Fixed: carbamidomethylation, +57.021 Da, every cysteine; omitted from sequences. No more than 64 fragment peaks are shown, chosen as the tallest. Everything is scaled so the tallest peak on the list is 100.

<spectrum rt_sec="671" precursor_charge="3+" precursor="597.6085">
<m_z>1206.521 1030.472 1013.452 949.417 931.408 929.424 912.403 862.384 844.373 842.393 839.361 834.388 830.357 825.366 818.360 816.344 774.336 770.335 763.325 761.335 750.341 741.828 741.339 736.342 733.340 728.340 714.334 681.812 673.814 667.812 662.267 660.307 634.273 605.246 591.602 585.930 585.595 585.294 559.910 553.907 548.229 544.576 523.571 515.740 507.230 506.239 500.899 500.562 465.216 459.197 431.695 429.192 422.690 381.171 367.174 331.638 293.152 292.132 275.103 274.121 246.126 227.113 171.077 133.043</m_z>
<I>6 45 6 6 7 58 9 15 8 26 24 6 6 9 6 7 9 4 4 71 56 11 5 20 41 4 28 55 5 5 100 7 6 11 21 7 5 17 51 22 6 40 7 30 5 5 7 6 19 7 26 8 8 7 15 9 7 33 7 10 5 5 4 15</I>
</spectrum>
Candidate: SRSCGGGVTSQERHCL
ID confidence: probable, 90%
Modifications: only the fixed ones
Chemical formula: C68H115N27O26S2
Intensity explained: 75%
Cleavages seen: 12 of 15
Termini: one end was not made by the enzyme
Fragment annotation: 292.132 = y2 +CL | 429.192 = y3 +H | 585.294 = y4 +R | 293.152 = y4^2+ | 714.334 = y5 +E | 842.393 = y6 +Q | 929.424 = y7 +S | 465.216 = y7^2+ | 1030.472 = y8 +T | 515.740 = y8^2+ | 774.336 = y14^2+ | 548.229 = b5 | 605.246 = b6 +G | 662.267 = b7 +G | 331.638 = b7^2+ | 761.335 = b8 +V | 381.171 = b8^2+ | 862.384 = b9 +T | 431.695 = b9^2+ | 949.417 = b10 +S | 1206.521 = b12 +QE | 681.812 = b13^2+ +R | 750.341 = b14^2+ +H | 830.357 = b15^2+ +C | 274.121 = y2-H2O | 825.366 = y6-NH3 | 912.403 = y7-NH3 | 1013.452 = y8-NH3 | 507.230 = y8-NH3^2+ | 227.113 = b2-NH3 | 844.373 = b9-H2O | 422.690 = b9-H2O^2+ | 931.408 = b10-H2O | 741.339 = b14-H2O^2+ | 741.828 = b14-NH3^2+ | 634.273 = a7 | 733.340 = a8 | 834.388 = a9 | 591.602 = parent-H2O^3+ | 133.043 = immonium C(cam)

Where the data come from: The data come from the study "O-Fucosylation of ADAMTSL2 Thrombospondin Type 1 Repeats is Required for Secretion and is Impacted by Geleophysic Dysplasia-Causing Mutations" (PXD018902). The sample under study is from Mus musculus. Sample conditions: strain: HEK293T (expression host); material: purified recombinant ADAMTSL2-Myc-6xHis protein. For digestion, chymotrypsin was used. Mass spectrometer Q Exactive, fragmentation HCD.